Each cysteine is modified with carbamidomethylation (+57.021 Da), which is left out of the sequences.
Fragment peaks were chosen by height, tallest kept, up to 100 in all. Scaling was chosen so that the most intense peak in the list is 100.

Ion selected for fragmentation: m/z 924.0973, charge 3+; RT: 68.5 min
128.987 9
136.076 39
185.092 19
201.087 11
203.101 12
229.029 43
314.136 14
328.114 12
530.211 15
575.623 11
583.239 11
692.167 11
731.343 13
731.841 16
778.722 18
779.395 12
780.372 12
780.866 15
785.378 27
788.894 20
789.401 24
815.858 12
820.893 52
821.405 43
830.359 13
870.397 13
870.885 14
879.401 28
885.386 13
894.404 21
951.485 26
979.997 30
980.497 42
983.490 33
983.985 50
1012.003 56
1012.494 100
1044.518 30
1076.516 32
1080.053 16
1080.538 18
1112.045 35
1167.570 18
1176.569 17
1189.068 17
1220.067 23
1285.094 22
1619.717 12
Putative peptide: TTESEAEGPLDAPRPGPAM[Oxidation]AGPLSSCR
ID confidence: 90%
Precursor error: +0.1 ppm | Bond coverage: 9 of 26 | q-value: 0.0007 | Measured neutral mass: 2769.270 Da
Assignments:
m/z 785.378: y15(2+)
m/z 820.893: y16(2+)
m/z 983.490: y19(2+)
m/z 1012.003: y20(2+)
m/z 1076.516: y21(2+)
m/z 1112.045: y22(2+)
m/z 1176.569: y23(2+)
m/z 1220.067: y24(2+)
m/z 203.101: b2
m/z 951.485: y19-CH4SO(2+)
m/z 979.997: y20-CH4SO(2+)
m/z 1044.518: y21-CH4SO(2+)
m/z 1167.570: y23-H2O(2+)
m/z 185.092: b2-H2O
m/z 314.136: b3-H2O
m/z 530.211: b5-H2O
m/z 980.497: y20-CH4SO(2+) M+1
m/z 983.985: y19(2+) M+1

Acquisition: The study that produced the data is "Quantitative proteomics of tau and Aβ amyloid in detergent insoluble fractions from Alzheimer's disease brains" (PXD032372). Species sampled: Homo sapiens. Recorded for this sample: material: frontal cortex; clinical group: Alzheimer's disease. Proteins were digested with trypsin. For these measurements the instrument was Orbitrap Eclipse and fragmentation was done by HCD.